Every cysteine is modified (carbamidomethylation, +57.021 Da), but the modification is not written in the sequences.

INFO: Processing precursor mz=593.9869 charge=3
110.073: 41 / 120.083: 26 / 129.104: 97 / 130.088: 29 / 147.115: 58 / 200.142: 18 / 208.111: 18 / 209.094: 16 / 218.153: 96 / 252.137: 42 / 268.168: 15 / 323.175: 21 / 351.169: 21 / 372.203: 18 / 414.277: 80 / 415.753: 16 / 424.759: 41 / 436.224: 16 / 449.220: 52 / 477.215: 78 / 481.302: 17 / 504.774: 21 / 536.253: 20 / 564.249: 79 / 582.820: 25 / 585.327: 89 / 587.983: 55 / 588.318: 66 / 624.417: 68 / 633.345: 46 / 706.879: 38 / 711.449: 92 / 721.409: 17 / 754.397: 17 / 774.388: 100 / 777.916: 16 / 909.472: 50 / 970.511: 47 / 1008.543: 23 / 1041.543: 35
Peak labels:
120.08  imm(F)
208.11  b2-H2O
209.09  b2-NH3
351.17  b4-NH3
504.77  y9^2
582.82  y11^2
587.98  precursor-H2O^3
588.32  precursor-H2O^3 13C
633.35  y12^2
706.88  y13^2
721.41  y6
754.40  b8-H2O
777.92  y15^2
909.47  y8
1008.54  y9
Sequences that fit:
1. QPAAFTGVVGMKPTYGR - 0.90
PTMs: none | Formula: C80H126N22O22S | Calculated mass: 1778.9138 Da | Mass error: +14.1 ppm | Intensity explained: 27% | Taxon: Carnobacterium maltaromaticum | Measured neutral mass: 1778.939 Da | Order taken from the database: Q1-P2, G7-V8, G10-M11, K12-R17

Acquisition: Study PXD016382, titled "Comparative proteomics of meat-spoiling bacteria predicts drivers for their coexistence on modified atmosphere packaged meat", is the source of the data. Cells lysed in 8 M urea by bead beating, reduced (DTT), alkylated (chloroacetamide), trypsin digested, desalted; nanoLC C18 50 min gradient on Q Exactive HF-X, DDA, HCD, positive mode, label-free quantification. The peptides result from digestion with trypsin. How were the spectra acquired? On Q Exactive HF-X, using HCD.